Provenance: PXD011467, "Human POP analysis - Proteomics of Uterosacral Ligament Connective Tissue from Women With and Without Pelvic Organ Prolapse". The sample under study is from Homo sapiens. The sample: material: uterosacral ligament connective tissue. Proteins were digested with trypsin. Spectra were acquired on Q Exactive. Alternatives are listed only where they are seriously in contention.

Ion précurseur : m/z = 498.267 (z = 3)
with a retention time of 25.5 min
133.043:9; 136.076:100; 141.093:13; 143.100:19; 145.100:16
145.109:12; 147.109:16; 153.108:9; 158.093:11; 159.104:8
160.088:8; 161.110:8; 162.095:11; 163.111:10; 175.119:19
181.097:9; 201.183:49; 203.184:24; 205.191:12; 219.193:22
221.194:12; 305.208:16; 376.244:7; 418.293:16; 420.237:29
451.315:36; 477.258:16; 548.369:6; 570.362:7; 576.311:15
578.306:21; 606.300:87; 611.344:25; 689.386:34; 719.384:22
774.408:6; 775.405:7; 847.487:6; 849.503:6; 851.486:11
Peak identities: 451.32 is y1 +K(itraq8), 611.34 is y2 +C(cam), 774.41 is y3 +Y, 420.24 is b1 +(itraq8)-D, 477.26 is b2 +G, 606.30 is b3 +E, 719.38 is b4 +I, 578.31 is a3, 133.04 is C(cam) immonium, 136.08 is Y immonium
Hits:
  (itraq8)-DGEIYC(cam)K(itraq8) [very high]
Modified residues: an iTRAQ 8-plex tag on the N-terminus, carbamidomethylation on C6 and an iTRAQ 8-plex tag on K7
Elemental formula: C51[13C]14H105N15[15N]2O20S
Monoisotopic mass: 1491.7853 Da
Cleavages seen: 6 of 6
Order not shown by the fragments: none